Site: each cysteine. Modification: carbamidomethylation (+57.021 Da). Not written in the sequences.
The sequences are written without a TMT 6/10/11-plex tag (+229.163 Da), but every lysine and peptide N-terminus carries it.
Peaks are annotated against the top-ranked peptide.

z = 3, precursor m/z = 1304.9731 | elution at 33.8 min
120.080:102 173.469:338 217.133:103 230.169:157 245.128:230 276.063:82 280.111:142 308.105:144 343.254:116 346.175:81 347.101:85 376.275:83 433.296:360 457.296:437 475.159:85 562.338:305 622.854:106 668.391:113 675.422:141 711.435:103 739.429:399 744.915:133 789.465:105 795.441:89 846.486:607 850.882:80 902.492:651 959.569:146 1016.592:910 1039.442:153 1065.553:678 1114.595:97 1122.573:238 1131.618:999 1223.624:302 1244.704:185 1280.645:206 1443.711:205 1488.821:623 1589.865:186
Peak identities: 120.080 is imm(F), 217.133 is internal PF-CO, 230.169 is tag ion, 245.128 is internal PF, 276.063 is internal CD, 280.111 is internal CF-CO, 308.105 is internal CF, 343.254 is b1, 346.175 is internal TPF, 347.101 is internal CDA, 376.275 is y1, 433.296 is y2, 457.296 is b2, 475.159 is internal CDAQ, 562.338 is y3, 622.854 is y10²⁺, 668.391 is b5, 675.422 is y4, 711.435 is a6, 739.429 is b6, 744.915 is y12²⁺, 789.465 is y5, 795.441 is y13²⁺, 846.486 is y6, 902.492 is b7, 959.569 is y7, 1016.592 is y8, 1065.553 is b8, 1114.595 is y9-NH3, 1122.573 is b9, 1131.618 is y9, 1223.624 is b10, 1244.704 is y10, 1280.645 is b11, 1443.711 is b12, 1488.821 is y12, 1589.865 is y13
Putative peptide: LNPGGAYYGTGYCDAQCFVTPFIN(deam)GIGNIEGK
Probability correct: 99%
Modified residues: deamidation on N24
Monoisotopic mass: 3911.8904 Da
Precursor mass error: +1.8 ppm
Intensity explained: 94%
Measured neutral mass: 3911.897 Da

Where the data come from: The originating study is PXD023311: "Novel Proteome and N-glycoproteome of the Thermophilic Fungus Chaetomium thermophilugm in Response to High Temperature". Taxon: Thermochaetoides thermophila. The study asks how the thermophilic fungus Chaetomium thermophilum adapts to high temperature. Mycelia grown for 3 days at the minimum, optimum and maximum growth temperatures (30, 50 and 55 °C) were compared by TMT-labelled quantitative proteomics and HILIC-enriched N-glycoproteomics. Experimental condition: strain: CGMCC 3.17990; material: mycelium; medium: CCM medium; time: 3 days growth; temperature: 30, 50 and 55 °C mixed in one TMT set; fraction: 9. Digestion protease: trypsin. How were the spectra acquired? On Q Exactive Plus, using HCD.